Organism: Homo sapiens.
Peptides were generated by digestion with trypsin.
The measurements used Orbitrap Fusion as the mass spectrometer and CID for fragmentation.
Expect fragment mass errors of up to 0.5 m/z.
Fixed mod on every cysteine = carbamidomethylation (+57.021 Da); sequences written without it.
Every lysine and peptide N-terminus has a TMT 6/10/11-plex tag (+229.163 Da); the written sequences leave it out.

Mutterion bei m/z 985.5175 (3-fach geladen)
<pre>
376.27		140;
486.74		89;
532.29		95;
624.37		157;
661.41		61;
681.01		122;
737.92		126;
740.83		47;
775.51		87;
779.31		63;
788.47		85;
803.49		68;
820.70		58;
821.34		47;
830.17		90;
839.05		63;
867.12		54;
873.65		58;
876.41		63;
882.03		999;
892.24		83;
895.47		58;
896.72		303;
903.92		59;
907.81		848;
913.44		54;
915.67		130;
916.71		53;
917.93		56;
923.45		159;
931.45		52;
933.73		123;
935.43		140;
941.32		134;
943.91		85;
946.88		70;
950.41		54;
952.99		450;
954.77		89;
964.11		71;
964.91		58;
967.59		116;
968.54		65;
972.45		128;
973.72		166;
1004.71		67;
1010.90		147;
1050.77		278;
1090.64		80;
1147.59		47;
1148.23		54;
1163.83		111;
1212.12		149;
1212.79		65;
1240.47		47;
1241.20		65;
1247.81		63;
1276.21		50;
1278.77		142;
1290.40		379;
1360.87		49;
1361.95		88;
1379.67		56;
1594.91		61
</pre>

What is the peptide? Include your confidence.
1. VFHFLVFQLNTTDLDCNEGVK (confidence 0.99)

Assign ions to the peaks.
376.27 y_1, 486.74 b_6^2, 532.29 y_3, 624.37 b_8^2, 661.41 y_4, 681.01 b_9^2, 737.92 b_10^2, 740.83 y_11^2, 775.51 y_5, 788.47 b_11^2, 830.17 b_12-H2O^2, 839.05 b_12^2, 873.65 b_5, 896.72 b_13^2, 935.43 y_6, 952.99 b_14^2, 972.45 b_6, 1010.90 b_15^2, 1090.64 b_16^2, 1147.59 b_17^2, 1163.83 y_8, 1212.12 b_18^2, 1247.81 b_8, 1278.77 y_9, 1290.40 b_20^2, 1360.87 b_9, 1379.67 y_10, 1594.91 y_12

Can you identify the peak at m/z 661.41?
The ion at m/z 661.41 is y_4, corresponding to the last 4 residues (EGVK), charge 1+.